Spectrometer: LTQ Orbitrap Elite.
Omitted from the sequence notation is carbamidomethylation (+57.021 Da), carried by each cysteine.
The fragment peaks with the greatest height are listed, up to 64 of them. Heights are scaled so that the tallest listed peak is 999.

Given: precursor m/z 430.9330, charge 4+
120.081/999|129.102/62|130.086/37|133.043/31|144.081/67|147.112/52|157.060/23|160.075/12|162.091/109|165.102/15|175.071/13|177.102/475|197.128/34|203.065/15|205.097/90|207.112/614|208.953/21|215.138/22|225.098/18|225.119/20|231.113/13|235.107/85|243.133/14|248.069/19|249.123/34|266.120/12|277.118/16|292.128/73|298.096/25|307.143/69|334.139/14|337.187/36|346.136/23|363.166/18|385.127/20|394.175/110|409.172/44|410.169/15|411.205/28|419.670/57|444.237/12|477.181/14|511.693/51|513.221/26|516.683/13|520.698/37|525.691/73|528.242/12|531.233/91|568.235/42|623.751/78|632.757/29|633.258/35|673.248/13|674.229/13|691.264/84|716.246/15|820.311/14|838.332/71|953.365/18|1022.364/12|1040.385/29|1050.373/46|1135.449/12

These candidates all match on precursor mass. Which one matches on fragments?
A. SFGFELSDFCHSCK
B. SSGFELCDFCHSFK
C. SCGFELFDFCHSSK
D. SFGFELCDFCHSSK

It's A: SFGFELSDFCHSCK.

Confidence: 0.99
Fragment assignments: immonium F at 120.08; y1-H2O+ at 129.10; y1-NH3+ at 130.09; immonium C(cam) at 133.04; y1+ at 147.11; internal SD-CO at 175.07; internal FG-CO at 177.10; internal SD at 203.07; internal FG at 205.10; a2+ at 207.11; internal EL-CO at 215.14; internal HS at 225.10; internal EL-H2O at 225.12; b2+ at 235.11; internal EL at 243.13; internal SC at 248.07; internal FE-CO at 249.12; y4++ at 266.12; internal FE at 277.12; b3+ at 292.13; internal CH at 298.10; y2+ at 307.14; internal GFE at 334.14; y5++ at 346.14; internal CHS at 385.13; y3+ at 394.18; y13++++ at 409.17; y6++ at 419.67; y7++ at 477.18; y8-H2O++ at 511.69; y4-H2O+ at 513.22; y8++ at 520.70; y4+ at 531.23; b5+ at 568.24; y10-H2O++ at 632.76; y10-H2O++ iso1 at 633.26; y5-H2O+ at 673.25; y5+ at 691.26; y6+ at 838.33; y7+ at 953.37; y8+ at 1040.39